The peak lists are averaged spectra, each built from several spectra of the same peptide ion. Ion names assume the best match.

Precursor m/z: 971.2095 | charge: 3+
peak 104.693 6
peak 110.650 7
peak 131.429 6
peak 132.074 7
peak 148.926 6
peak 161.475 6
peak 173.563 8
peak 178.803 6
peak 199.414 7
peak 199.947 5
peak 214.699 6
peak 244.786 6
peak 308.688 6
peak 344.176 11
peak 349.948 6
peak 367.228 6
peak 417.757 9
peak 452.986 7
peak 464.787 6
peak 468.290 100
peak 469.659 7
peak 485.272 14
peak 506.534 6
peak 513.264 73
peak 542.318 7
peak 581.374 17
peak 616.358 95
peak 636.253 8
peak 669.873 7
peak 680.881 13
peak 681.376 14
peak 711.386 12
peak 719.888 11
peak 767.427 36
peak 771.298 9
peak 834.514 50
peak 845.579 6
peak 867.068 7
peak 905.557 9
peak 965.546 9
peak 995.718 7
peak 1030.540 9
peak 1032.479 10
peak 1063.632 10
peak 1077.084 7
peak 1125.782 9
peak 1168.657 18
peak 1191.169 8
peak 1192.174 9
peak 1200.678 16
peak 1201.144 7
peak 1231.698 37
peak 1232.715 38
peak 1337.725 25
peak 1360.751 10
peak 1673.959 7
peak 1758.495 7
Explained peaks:
m/z 468.29: y4
m/z 581.37: y5 +I
m/z 834.51: y8 +PGV
m/z 417.76: y8++
m/z 905.56: y9 +A
m/z 1231.70: y13
m/z 616.36: y13++
m/z 1360.75: y14 +E
m/z 680.88: y14++
m/z 1673.96: y17 +VTI
m/z 513.26: b6
m/z 1337.73: b14
m/z 1191.17: y24-H2O++
m/z 485.27: a6
m/z 344.18: internal-TIE
m/z 367.23: internal-PGVI
m/z 681.38: y14++ M+1
m/z 1232.72: y13 M+1
Best match: VEGGAVPLESSVLVTIEPAGTAPGVIPPVR (0.90)
Modified residues: none; Share of listed intensity explained: 62%; Cleavages seen: 9 of 29; Order taken from the database: V1-V6, P7-L13, T15-I16, P18-T21, P23-V25, P27-R30

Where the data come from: The sample was obtained from Mus musculus. These are HCD spectra.